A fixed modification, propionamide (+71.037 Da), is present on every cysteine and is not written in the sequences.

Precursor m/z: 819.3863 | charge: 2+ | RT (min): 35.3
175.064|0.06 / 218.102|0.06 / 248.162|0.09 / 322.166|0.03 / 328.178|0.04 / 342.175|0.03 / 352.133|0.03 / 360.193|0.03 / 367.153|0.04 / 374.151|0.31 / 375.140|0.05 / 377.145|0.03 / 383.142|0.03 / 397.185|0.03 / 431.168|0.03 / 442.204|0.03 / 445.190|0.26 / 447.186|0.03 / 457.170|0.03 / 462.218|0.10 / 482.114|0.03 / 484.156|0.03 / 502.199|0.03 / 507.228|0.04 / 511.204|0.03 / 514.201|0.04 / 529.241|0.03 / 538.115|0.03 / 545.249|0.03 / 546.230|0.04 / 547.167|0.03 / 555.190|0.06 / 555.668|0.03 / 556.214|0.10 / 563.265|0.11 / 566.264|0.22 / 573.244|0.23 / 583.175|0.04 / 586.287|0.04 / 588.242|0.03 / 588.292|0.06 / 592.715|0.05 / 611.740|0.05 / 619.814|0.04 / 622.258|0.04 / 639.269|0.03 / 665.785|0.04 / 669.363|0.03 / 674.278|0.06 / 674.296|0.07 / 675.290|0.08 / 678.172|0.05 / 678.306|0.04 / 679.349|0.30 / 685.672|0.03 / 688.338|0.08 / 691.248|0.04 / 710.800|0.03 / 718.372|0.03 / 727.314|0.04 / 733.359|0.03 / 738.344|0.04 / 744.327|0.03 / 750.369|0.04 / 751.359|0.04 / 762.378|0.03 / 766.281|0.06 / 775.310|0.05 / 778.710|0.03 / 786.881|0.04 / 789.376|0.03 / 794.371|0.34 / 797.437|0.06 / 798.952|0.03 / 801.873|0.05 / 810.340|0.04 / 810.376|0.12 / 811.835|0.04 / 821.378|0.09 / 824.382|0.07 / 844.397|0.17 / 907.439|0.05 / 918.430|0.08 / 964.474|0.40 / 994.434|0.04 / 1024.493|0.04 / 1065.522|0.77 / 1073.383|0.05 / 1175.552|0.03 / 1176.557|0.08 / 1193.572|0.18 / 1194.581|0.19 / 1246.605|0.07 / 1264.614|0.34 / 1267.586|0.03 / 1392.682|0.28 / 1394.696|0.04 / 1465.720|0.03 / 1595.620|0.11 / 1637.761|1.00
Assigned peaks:
ion	m/z
y2+ +TK	248.16
y5+ +SGC	566.26
y6+ +L	679.35
y7+ +D	794.37
y8+ +I	907.44
y9+ +G	964.47
y10+ +T	1065.52
y11+ +Q	1193.57
y12+ +A	1264.61
y13+ +Q	1392.68
b3+ +CAQ	374.15
b4+ +A	445.19
b5+ +Q	573.24
b6+ +T	674.30
b8+ +GI	844.40
y11-H2O+	1175.55
y11-NH3+	1176.56
y11-H2O++	588.29
y12-H2O+	1246.61
y13-NH3++	688.34
b5-NH3+	556.21
a5+	545.25
precursor-H2O++	810.38
precursor+	1637.76
y11+ 13C	1194.58
Suggested sequence: CAQAQTGIDLSGCTK - almost certain
Formula: C65H112N20O25S2 | Mass error: +1.9 ppm | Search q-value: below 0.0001 | Protein: Cell cycle and apoptosis regulator protein 2 (CCAR2, Q8N163) | Observed mass: 1636.758 Da | Residues the ladder does not order: C1-A2, S11-C13, T14-K15

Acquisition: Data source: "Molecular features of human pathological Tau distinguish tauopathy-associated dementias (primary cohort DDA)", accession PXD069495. Source species: Homo sapiens. The sample: material: cerebral cortex; clinical group: chronic traumatic encephalopathy; extract: sarkosyl-insoluble fraction. Proteins were proteolysed with trypsin. Measured on timsTOF Pro.